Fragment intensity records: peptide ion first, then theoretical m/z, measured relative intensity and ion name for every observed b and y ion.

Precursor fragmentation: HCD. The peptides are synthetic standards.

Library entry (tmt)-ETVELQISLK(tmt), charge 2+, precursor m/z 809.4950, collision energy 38
[376.276, 999] [y(1)]
[688.371, 789] [b(4)]
[929.514, 619] [b(6)]
[576.392, 589] [y(3)]
[801.456, 490] [b(5)]
[460.260, 430] [b(2)]
[359.213, 400] [b(1)]
[689.476, 370] [y(4)]
[559.329, 330] [b(3)]
[489.360, 280] [y(2)]
[1042.598, 250] [b(7)]
[817.534, 240] [y(5)]
[1059.661, 220] [y(7)]
[1129.630, 180] [b(8)]
[1259.777, 160] [y(9)]
[930.619, 130] [y(6)]

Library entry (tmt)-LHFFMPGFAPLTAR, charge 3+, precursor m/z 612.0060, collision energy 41
[480.313, 999] [b(2)]
[929.520, 390] [y(9)]
[627.382, 380] [b(3)]
[557.341, 310] [y(5)]
[343.254, 260] [b(1)]
[314.194, 240] [b(3)^2+]
[628.378, 240] [y(6)]
[832.468, 220] [y(8)]
[240.660, 180] [b(2)^2+]
[774.450, 170] [b(4)]
[775.446, 140] [y(7)]
[175.119, 120] [y(1)]
[387.729, 80] [b(4)^2+]
[314.692, 60] [y(6)^2+]
[347.204, 50] [y(3)]
[905.490, 50] [b(5)]
[460.288, 40] [y(4)]
[246.156, 30] [y(2)]
[279.174, 30] [y(5)^2+]
[388.227, 30] [y(7)^2+]
[1060.561, 30] [y(10)]
[453.249, 20] [b(5)^2+]

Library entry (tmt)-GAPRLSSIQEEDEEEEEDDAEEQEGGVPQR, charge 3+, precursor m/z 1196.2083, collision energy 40
[756.896, 999] [b(12)^2+]
[400.230, 689] [y(3)]
[1199.565, 549] [y(11)]
[613.342, 539] [y(6)]
[175.119, 370] [y(1)]
[870.443, 300] [y(8)]
[634.862, 280] [b(10)^2+]
[999.485, 270] [y(9)]
[885.939, 250] [b(14)^2+]
[358.229, 240] [b(2)]
[699.383, 240] [b(11)^2+]
[821.418, 240] [b(13)^2+]
[950.460, 230] [b(15)^2+]
[570.340, 220] [b(9)^2+]
[742.384, 210] [y(7)]
[287.192, 190] [b(1)]
[1194.530, 180] [b(19)^2+]
[1128.528, 170] [y(10)]
[1314.592, 160] [y(12)]
[1014.982, 140] [b(16)^2+]
[1429.619, 140] [y(13)]
[556.320, 100] [y(5)]
[449.769, 80] [b(7)^2+]
[1011.615, 70] [b(8)]

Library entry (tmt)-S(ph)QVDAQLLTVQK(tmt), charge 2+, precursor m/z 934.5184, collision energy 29
[504.334, 999] [y(2)]
[704.450, 879] [y(4)]
[376.276, 839] [y(1)]
[1129.714, 769] [y(8)]
[739.323, 639] [b(4)]
[817.534, 599] [y(5)]
[603.403, 539] [y(3)]
[397.169, 519] [b(1)]
[930.619, 460] [y(6)]
[1244.741, 360] [y(9)]
[624.296, 350] [b(3)]
[938.418, 310] [b(6)]
[1058.677, 240] [y(7)]
[1051.502, 230] [b(7)]
[810.360, 200] [b(5)]
[1164.586, 190] [b(8)]
[1471.868, 170] [y(11)]
[1343.810, 150] [y(10)]
[525.227, 70] [b(2)]
[1492.761, 60] [b(11)]
[1265.634, 20] [b(9)]

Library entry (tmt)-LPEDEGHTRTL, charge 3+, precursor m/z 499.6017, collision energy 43
[343.254, 999] [b(1)]
[684.379, 330] [y(6)]
[490.298, 280] [y(4)]
[569.350, 130] [b(3)]
[314.182, 80] [y(5)^2+]
[627.357, 70] [y(5)]
[389.251, 60] [y(3)]
[132.102, 50] [y(1)]
[813.421, 50] [y(7)]
[233.150, 40] [y(2)]
[342.693, 30] [y(6)^2+]
[870.441, 30] [b(6)]
[440.307, 20] [b(2)]
[928.448, 20] [y(8)]
[1057.491, 10] [y(9)]

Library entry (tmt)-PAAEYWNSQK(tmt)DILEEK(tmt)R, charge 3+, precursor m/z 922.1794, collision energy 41
[175.119, 999] [y(1)]
[598.340, 789] [b(4)]
[398.260, 609] [b(2)]
[761.403, 519] [b(5)]
[532.377, 509] [y(2)]
[469.297, 490] [b(3)]
[1016.630, 480] [y(6)]
[661.419, 280] [y(3)]
[508.819, 240] [y(6)^2+]
[874.954, 220] [b(11)^2+]
[903.546, 150] [y(5)]
[1061.525, 130] [b(7)]
[1131.657, 130] [y(7)]
[852.506, 120] [y(10)^2+]
[947.482, 120] [b(6)]
[266.692, 100] [y(2)^2+]
[327.223, 100] [b(1)]
[1148.620, 100] [y(14)^2+]
[790.462, 90] [y(4)]
[331.213, 70] [y(3)^2+]
[1052.559, 70] [b(14)^2+]
[988.038, 60] [b(13)^2+]

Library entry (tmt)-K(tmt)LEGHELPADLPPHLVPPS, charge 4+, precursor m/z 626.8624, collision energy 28
[300.155, 999] [y(3)]
[735.765, 669] [b(16)^3+]
[702.742, 509] [b(15)^3+]
[633.385, 430] [b(7)^2+]
[665.047, 400] [b(14)^3+]
[516.964, 310] [b(10)^3+]
[774.943, 290] [b(10)^2+]
[576.843, 260] [b(6)^2+]
[831.485, 210] [b(11)^2+]
[203.103, 190] [y(2)]
[422.592, 140] [b(7)^3+]
[384.897, 120] [b(6)^3+]
[843.472, 100] [y(8)]
[554.659, 70] [b(11)^3+]
[512.321, 50] [b(5)^2+]
[587.010, 40] [b(12)^3+]
[478.622, 30] [b(9)^3+]
[399.224, 20] [y(4)]
[422.240, 20] [y(8)^2+]
[454.943, 20] [b(8)^3+]
[620.340, 20] [y(12)^2+]
[1239.673, 20] [y(12)]